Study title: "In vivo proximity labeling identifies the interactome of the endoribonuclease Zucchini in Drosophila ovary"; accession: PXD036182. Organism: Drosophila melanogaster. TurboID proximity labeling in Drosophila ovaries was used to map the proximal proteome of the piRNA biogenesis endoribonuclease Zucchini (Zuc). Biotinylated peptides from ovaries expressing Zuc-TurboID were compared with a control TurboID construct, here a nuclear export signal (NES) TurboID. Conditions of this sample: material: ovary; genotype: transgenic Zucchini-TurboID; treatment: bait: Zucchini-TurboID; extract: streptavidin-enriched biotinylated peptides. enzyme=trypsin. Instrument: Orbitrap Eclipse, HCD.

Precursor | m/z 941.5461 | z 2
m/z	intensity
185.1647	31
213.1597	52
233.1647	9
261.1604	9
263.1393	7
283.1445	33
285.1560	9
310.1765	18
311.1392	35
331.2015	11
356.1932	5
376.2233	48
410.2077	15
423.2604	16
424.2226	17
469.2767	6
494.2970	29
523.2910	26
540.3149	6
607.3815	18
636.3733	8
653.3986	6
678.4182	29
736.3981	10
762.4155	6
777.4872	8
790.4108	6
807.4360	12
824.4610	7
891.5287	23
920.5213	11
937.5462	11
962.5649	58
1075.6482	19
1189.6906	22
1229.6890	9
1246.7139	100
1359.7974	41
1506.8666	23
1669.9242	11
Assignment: IVYFLGNLANVALALYK (prob. 99%)
Elemental formula: C92H144N20O22; Calculated mass: 1881.0764 Da; Share of listed intensity explained: 92%; Protein match: ER membrane protein complex subunit 4 (EMC4, Q9VNQ3); Observed mass: 1881.078 Da; Residues the ladder does not order: I1-V2, Y16-K17
Peaks accounted for:
185.1647	31	a2
213.1597	52	b2
233.1647	9	internal FL-CO
261.1604	9	internal FL
263.1393	7	internal VY
283.1445	33	internal YF-CO
285.1560	9	internal LGN
310.1765	18	y2
311.1392	35	internal YF
331.2015	11	n/a
356.1932	5	internal GNLA
376.2233	48	b3
410.2077	15	internal VYF
423.2604	16	y3
424.2226	17	internal YFL
469.2767	6	n/a
494.2970	29	y4
523.2910	26	b4
540.3149	6	n/a
607.3815	18	y5
636.3733	8	b5
653.3986	6	n/a
678.4182	29	y6
736.3981	10	n/a
762.4155	6	n/a
777.4872	8	y7
790.4108	6	b7-NH3
807.4360	12	b7
824.4610	7	n/a
891.5287	23	y8
920.5213	11	b8
937.5462	11	n/a
962.5649	58	y9
1075.6482	19	y10
1189.6906	22	y11
1229.6890	9	y12-NH3
1246.7139	100	y12
1359.7974	41	y13
1506.8666	23	y14
1669.9242	11	y15